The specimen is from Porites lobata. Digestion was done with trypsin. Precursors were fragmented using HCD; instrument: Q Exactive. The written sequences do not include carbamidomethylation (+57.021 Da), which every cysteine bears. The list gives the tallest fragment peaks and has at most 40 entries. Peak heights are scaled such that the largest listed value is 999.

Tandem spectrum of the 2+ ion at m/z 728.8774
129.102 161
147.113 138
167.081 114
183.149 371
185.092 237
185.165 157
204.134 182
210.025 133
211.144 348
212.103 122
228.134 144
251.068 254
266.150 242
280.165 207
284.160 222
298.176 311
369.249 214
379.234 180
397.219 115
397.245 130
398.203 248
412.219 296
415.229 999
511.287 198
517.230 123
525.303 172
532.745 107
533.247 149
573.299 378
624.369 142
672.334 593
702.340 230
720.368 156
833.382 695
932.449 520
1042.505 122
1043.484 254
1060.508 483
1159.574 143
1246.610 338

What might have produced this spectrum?
1) LPSVQVMEGTPNGK (confidence 0.99)

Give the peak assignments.
  415.23 y4
  833.38 y8
  672.33 y13^2
  932.45 y9
  1060.51 y10
  573.30 y6
  183.15 a2
  211.14 b2
  1246.61 y12
  298.18 b3
  412.22 int. PSVQ
  1043.48 y10-NH3
  398.20 y4-NH3
  266.15 int. PSV-H2O
  185.09 int. PS
  702.34 y7
  284.16 int. PSV
  369.25 a4
  280.17 b3-H2O
  511.29 int. PSVQV
  204.13 y2
  379.23 b4-H2O
  525.30 b5
  129.10 y1-H2O
  720.37 p-NH3^2
  228.13 int. VQ
  1159.57 y11
  624.37 b6
  147.11 y1
  397.25 b4
  212.10 int. PN
  397.22 y4-H2O
  167.08 int. PS-H2O

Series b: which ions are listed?
b2, b3, b4, b5 and b6.

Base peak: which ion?
The peak at m/z 415.229 comes from y4, that is, the last 4 residues (PNGK), charge 1+.

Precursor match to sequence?
The theoretical value, m/z 728.8769, yields a relative error of +0.7 ppm.

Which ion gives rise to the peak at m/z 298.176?
m/z 298.176, ion b3, the first 3 residues (LPS), charge 1+.